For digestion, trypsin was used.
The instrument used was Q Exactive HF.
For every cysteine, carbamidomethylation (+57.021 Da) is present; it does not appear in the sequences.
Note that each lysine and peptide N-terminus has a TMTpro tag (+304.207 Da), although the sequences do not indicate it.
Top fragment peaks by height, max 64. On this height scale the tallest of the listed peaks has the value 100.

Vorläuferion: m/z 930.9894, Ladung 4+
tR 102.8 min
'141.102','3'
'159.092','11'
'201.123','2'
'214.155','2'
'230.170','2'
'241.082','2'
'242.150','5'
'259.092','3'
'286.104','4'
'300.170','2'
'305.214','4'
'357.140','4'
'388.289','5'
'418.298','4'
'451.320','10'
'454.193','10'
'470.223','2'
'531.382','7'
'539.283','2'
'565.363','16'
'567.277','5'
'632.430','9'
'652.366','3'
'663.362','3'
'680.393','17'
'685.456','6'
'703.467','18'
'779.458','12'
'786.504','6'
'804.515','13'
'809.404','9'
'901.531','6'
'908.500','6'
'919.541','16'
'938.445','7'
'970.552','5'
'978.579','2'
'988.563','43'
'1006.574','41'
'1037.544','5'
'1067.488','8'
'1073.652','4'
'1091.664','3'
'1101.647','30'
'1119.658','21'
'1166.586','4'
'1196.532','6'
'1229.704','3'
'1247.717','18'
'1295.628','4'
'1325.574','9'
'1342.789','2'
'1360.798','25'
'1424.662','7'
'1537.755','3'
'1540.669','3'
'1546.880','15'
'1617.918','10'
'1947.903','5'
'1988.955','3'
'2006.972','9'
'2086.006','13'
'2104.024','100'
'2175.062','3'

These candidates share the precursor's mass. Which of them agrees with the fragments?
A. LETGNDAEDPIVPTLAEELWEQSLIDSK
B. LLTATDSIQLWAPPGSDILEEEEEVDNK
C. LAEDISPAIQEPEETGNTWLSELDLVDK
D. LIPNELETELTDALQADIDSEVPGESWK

The peptide is LLTATDSIQLWAPPGSDILEEEEEVDNK (B). How many b and y ions match? 2 for A, 25 for B, 2 for C and 3 for D.

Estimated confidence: very high, 99%
Assigned peaks:
  451.320 y1
  565.363 y2
  680.393 y3
  779.458 y4
  908.500 y5
  1037.544 y6
  1166.586 y7
  1295.628 y8
  1424.662 y9
  1537.755 y10
  2006.972 y15
  2104.024 y16
  2175.062 y17
  418.298 b1
  531.382 b2
  632.430 b3
  703.467 b4
  804.515 b5
  919.541 b6
  1006.574 b7
  1119.658 b8
  1247.717 b9
  1360.798 b10
  1546.880 b11
  1617.918 b12
  663.362 y3-NH3
  1988.955 y15-H2O
  2086.006 y16-H2O
  685.456 b4-H2O
  786.504 b5-H2O
  901.531 b6-H2O
  988.563 b7-H2O
  1101.647 b8-H2O
  1229.704 b9-H2O
  1342.789 b10-H2O
  978.579 a7
  1091.664 a8
  201.123 SI internal
  214.155 IQ-CO internal
  241.082 EE-H2O internal
  242.150 IQ internal
  259.092 EE internal
  300.170 LW internal
  357.140 PGSD internal
  454.193 PPGSD internal
  470.223 PGSDI internal
  567.277 PPGSDI internal
  159.092 Imm-W
  305.214 tag ion